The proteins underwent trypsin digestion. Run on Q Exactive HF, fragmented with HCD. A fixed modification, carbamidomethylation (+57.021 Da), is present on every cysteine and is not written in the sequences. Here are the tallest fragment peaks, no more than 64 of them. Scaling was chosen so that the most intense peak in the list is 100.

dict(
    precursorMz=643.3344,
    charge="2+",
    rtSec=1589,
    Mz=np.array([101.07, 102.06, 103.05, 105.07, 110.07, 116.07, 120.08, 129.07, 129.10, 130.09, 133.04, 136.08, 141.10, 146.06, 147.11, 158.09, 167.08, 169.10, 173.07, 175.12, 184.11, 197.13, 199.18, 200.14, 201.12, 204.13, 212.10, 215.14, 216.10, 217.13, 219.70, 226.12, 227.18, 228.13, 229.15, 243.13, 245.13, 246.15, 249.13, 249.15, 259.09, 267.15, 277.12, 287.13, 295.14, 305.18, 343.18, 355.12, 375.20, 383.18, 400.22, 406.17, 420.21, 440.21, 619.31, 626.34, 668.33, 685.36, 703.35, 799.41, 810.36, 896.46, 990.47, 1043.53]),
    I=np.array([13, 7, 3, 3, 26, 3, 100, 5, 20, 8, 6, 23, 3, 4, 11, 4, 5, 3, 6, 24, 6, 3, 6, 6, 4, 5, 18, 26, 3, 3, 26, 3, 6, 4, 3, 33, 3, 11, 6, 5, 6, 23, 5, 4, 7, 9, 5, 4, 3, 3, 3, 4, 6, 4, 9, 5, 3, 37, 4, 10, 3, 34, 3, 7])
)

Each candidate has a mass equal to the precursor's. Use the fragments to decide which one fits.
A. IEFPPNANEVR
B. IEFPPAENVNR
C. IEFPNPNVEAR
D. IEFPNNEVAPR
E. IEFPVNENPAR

C fits best. The number of matched b and y ions is 5 for A, 5 for B, 9 for C, 7 for D and 6 for E.

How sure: fairly high
Identified fragments: 102.06 = E immonium; 120.08 = F immonium; 158.09 = y1-NH3; 175.12 = y1; 184.11 = int PN-CO; 212.10 = int PN; 215.14 = a2; 217.13 = int FP-CO; 243.13 = b2; 245.13 = int FP; 246.15 = y2; 249.13 = int EF-CO; 277.12 = int EF; 343.18 = y6^2+; 375.20 = y3; 440.21 = int PNVE; 668.33 = y6-NH3; 685.36 = y6; 799.41 = y7; 896.46 = y8; 1043.53 = y9